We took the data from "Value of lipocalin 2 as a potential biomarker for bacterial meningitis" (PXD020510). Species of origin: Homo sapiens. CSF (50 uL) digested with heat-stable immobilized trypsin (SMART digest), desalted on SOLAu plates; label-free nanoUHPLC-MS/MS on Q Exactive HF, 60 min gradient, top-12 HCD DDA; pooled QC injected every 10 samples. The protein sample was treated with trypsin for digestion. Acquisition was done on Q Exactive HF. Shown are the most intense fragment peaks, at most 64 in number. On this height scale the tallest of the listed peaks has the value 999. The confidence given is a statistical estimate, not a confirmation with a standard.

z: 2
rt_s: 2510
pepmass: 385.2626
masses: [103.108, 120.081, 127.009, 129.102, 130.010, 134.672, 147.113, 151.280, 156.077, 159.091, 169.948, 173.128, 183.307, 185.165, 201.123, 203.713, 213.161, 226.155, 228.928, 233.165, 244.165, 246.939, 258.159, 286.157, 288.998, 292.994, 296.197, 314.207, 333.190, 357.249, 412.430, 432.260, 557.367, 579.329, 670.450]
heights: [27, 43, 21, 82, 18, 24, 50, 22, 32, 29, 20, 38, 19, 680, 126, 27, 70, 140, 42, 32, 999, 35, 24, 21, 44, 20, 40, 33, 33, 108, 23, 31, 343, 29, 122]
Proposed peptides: {"VISLLPK": "confident"}
Molecular formula: C37H68N8O9
Mass error: -0.4 ppm
Matched intensity: 82%
Backbone bonds with an ion: 5 of 6
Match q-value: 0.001
Taxon: Homo sapiens
Precursor neutral mass: 768.511 Da
Residues whose order the peaks leave open: S3-L4
Labelled peaks: y_1-H2O+ 129.10; y_1+ 147.11; internal-IS-CO 173.13; a_2+ 185.17; internal-IS 201.12; b_2+ 213.16; y_2-H2O+ 226.16; y_2+ 244.17; internal-ISL-H2O 296.20; internal-ISL 314.21; y_3+ 357.25; y_5+ 557.37; y_6+ 670.45